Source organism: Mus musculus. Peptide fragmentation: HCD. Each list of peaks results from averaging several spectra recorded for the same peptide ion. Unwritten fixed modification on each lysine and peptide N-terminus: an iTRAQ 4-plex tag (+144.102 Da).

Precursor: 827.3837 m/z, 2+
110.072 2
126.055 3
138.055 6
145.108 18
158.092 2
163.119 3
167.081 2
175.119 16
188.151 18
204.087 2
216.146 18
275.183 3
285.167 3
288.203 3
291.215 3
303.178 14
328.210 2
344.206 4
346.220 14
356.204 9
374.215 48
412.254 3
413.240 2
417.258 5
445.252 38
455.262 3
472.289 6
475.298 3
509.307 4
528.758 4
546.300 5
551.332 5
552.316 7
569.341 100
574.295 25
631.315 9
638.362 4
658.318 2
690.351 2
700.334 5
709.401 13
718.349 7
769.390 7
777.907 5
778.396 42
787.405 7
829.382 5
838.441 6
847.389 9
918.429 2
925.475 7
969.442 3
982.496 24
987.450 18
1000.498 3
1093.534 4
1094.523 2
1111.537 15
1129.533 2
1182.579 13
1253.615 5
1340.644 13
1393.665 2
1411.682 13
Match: ASAAEGSEAS(+79.97)PPSLR (almost certain, 99%)
Formula: C62[13C]3H109N19[15N]O28P
Share of listed intensity explained: 86%
Backbone bonds with an ion: 13 of 14
Protein: Kelch repeat and BTB domain-containing protein 11 (Kbtbd11, Q8BNW9)
Residues: 61-75
Species: Mus musculus
Assigned peaks:
175.119,y1+
288.203,y2+
472.289,y4+
569.341,y5+
216.146,b1+
303.178,b2+
374.215,b3+
445.252,b4+
574.295,b5+
631.315,b6+
718.349,b7+
847.389,b8+
918.429,b9+
158.092,y1-NH3+
455.262,y4-NH3+
551.332,y5-H2O+
552.316,y5-NH3+
638.362,y6-H3PO4+
709.401,y7-H3PO4+
838.441,y8-H3PO4+
925.475,y9-H3PO4+
982.496,y10-H3PO4+
1111.537,y11-H3PO4+
1182.579,y12-H3PO4+
1253.615,y13-H3PO4+
1340.644,y14-H3PO4+
285.167,b2-H2O+
356.204,b3-H2O+
700.334,b7-H2O+
829.382,b8-H2O+
987.450,b10-H3PO4+
188.151,a1+
275.183,a2+
346.220,a3+
417.258,a4+
546.300,a5+
690.351,a7+
778.396,p-H3PO4++
145.108,intact tag